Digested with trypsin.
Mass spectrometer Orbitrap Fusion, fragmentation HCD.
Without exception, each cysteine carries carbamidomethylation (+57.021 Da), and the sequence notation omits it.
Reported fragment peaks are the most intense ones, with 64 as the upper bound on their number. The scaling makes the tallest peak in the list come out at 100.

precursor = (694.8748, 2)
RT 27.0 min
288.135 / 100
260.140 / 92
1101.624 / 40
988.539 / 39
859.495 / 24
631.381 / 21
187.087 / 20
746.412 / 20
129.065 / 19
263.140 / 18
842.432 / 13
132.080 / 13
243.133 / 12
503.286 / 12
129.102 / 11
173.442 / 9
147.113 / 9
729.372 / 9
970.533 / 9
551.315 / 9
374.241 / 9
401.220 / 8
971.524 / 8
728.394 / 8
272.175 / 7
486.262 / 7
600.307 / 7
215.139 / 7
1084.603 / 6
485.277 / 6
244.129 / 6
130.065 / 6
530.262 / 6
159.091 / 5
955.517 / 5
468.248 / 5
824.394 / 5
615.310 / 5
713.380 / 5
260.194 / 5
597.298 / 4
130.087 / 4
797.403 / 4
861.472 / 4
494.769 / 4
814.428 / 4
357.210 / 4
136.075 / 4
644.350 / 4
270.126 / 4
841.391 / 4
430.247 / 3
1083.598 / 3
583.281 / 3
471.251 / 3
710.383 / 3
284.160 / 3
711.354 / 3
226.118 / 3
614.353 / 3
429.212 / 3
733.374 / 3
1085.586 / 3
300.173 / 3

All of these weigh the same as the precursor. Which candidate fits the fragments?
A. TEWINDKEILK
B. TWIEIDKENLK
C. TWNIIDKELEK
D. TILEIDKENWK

B fits best. Ion types: b and y; matched: 6 for A, 16 for B, 5 for C and 3 for D.

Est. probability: 99%
Marked peaks:
  129.102 y1-H2O
  130.087 y1-NH3
  147.113 y1
  159.091 imm W
  215.139 IE-CO internal
  243.133 IE internal
  244.129 DK internal
  260.140 a2
  260.194 y2
  270.126 b2-H2O
  272.175 WI-CO internal
  288.135 b2
  300.173 WI internal
  357.210 y3-NH3
  374.241 y3
  401.220 b3
  429.212 WIE internal
  430.247 y7 2+
  485.277 y4-H2O
  486.262 y4-NH3
  494.769 y8 2+
  503.286 y4
  530.262 b4
  551.315 y9 2+
  614.353 y5-NH3
  631.381 y5
  644.350 y10 2+
  728.394 y6-H2O
  729.372 y6-NH3
  746.412 y6
  859.495 y7
  970.533 y8-H2O
  971.524 y8-NH3
  988.539 y8
  1083.598 y9-H2O
  1084.603 y9-NH3
  1101.624 y9